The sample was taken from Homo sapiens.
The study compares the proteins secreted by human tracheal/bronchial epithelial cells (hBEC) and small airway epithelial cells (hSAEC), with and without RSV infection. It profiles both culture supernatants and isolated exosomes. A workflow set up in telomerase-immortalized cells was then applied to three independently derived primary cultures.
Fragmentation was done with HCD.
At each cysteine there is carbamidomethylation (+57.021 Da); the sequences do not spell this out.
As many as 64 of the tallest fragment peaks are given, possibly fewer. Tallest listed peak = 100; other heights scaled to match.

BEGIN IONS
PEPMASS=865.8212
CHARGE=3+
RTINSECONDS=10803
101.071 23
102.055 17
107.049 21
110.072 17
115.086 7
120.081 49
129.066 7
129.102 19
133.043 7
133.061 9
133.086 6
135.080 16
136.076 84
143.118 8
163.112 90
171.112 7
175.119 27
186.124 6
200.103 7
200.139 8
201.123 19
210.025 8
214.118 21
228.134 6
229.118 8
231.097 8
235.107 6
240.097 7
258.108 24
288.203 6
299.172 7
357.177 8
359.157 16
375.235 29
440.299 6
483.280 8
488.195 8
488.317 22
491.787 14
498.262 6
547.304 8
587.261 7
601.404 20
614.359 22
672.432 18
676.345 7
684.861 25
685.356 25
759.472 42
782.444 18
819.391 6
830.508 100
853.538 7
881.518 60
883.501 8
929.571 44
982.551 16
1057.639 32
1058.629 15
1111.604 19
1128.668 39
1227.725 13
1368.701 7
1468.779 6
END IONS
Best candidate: RAVLSSPAVTEQEVAQVASAILSLR, 99%
Chemical formula: C112H195N33O37; Calculated monoisotopic mass: 2594.4392 Da; Mass error: +1.0 ppm; Matched intensity: 63%; Precursor neutral mass: 2594.442 Da; Order taken from the database: R1-L4, P7-A8, Q12-E13
Annotated peaks: 175.12 [y1] | 288.20 [y2] | 375.24 [y3] | 488.32 [y4] | 601.40 [y5] | 672.43 [y6] | 759.47 [y7] | 830.51 [y8] | 929.57 [y9] | 1057.64 [y10] | 1128.67 [y11] | 1227.73 [y12] | 440.30 [b4] | 614.36 [b6] | 782.44 [b8] | 881.52 [b9] | 982.55 [b10] | 491.79 [b10²⁺] | 1111.60 [b11] | 1368.70 [b13] | 684.86 [b13²⁺] | 299.17 [b6-NH3²⁺] | 483.28 [b10-NH3²⁺] | 547.30 [b11-H2O²⁺] | 676.35 [b13-NH3²⁺] | 143.12 [internal AV-CO] | 171.11 [internal AV] | 200.10 [internal AQ] | 200.14 [internal QV-CO] | 201.12 [internal LS] | 228.13 [internal QV] | 229.12 [internal EV] | 231.10 [internal TE] | 240.10 [internal EQ-H2O] | 258.11 [internal EQ] | 357.18 [internal QEV] | 359.16 [internal TEQ] | 488.20 [internal TEQE] | 101.07 [immonium Q] | 102.06 [immonium E]